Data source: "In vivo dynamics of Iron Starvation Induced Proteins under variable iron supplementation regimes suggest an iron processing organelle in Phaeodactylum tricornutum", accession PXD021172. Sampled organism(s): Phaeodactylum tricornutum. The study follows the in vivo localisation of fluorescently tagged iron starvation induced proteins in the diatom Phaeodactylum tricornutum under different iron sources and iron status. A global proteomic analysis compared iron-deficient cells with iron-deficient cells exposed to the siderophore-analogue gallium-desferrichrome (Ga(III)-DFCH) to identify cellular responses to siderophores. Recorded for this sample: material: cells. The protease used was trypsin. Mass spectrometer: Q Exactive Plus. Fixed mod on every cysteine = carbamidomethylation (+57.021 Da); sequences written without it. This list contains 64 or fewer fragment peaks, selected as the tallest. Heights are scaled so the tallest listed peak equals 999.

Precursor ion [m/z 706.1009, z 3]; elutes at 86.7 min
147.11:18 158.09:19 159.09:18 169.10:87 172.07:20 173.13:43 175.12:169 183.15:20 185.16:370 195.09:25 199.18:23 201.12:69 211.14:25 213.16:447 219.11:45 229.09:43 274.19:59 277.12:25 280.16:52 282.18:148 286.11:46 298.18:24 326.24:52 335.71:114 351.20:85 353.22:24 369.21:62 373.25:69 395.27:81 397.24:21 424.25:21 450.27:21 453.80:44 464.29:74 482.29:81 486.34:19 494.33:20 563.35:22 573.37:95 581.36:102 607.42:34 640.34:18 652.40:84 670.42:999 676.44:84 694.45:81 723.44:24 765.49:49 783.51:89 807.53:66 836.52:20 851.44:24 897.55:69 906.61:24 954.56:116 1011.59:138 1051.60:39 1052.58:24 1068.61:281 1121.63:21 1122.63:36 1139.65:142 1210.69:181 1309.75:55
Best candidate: LVLPALSLVAAGGGNLPSLVVR, probability 99%
Modifications: none | Mass error: +1.4 ppm | Explained intensity: 86% | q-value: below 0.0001 | Taxon: Phaeodactylum tricornutum | Measured neutral mass: 2115.281 Da | Residues whose order the peaks leave open: L1-V2, P4-A5
Identified fragments: y1-NH3 at 158.09, int. PA at 169.10, int. GN at 172.07, int. LS-CO at 173.13, y1 at 175.12, int. LP-CO at 183.15, a2 at 185.16, int. LS at 201.12, int. LP at 211.14, b2 at 213.16, int. GGN at 229.09, y2 at 274.19, int. LPS-H2O at 280.16, int. LPA at 282.18, int. GGGN at 286.11, int. LPS at 298.18, b3 at 326.24, y6²⁺ at 335.71, int. PALS at 369.21, y3 at 373.25, int. LPAL at 395.27, int. PSLV at 397.24, int. PALSL at 482.29, y4 at 486.34, b5 at 494.33, y5 at 573.37, int. PALSLV at 581.36, b6 at 607.42, y6 at 670.42, b7-H2O at 676.44, b7 at 694.45, y7 at 783.51, b8 at 807.53, y8 at 897.55, b9 at 906.61, y9 at 954.56, y10 at 1011.59, y11 at 1068.61, y12-NH3 at 1122.63, y12 at 1139.65, y13 at 1210.69, y14 at 1309.75